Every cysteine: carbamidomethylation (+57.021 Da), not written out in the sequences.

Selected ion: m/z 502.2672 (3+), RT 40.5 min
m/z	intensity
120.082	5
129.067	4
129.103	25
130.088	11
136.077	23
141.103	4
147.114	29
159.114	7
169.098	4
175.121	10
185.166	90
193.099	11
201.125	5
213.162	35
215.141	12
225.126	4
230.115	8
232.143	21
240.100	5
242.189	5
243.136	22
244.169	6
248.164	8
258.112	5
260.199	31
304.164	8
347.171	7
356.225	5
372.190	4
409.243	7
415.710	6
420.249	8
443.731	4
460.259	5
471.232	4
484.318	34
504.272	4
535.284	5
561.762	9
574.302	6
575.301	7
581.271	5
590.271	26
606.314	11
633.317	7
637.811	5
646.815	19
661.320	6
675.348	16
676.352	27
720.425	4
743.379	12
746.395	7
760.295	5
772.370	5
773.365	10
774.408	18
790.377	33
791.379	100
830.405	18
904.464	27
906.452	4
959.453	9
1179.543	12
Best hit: IVIGYQ[Deamidated]SHADTATK
Certainty: fairly high, 90%
Could also be: nothing close
PTMs: deamidation on Q6
Chemical formula: C66H105N17O23
Monoisotopic mass: 1503.7569 Da
Bond coverage: 11 of 13
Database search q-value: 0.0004
Source protein: Eukaryotic translation initiation factor 4E (EIF4E, P06730)
Residues: 193-206
Residues whose order the peaks leave open: I1-V2, T11-A12
Labelled peaks: 147.114 [y1] | 248.164 [y2] | 420.249 [y4] | 535.284 [y5] | 606.314 [y6] | 743.379 [y7] | 372.190 [y7^2] | 830.405 [y8] | 415.710 [y8^2] | 959.453 [y9] | 561.762 [y10^2] | 1179.543 [y11] | 590.271 [y11^2] | 646.815 [y12^2] | 213.162 [b2] | 129.103 [y1-18] | 130.088 [y1-17] | 581.271 [y11-18^2] | 637.811 [y12-18^2] | 185.166 [a2] | 136.077 [imm Y]

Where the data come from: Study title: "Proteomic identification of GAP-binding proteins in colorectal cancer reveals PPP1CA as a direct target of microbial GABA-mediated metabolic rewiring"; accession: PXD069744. The sample was obtained from Homo sapiens. Sample details: strain: RKO; material: cell lysate; health: colorectal cancer; treatment: glyceraldehyde 3-phosphate. The proteins had been digested by trypsin. These are HCD spectra acquired on Orbitrap Fusion Lumos.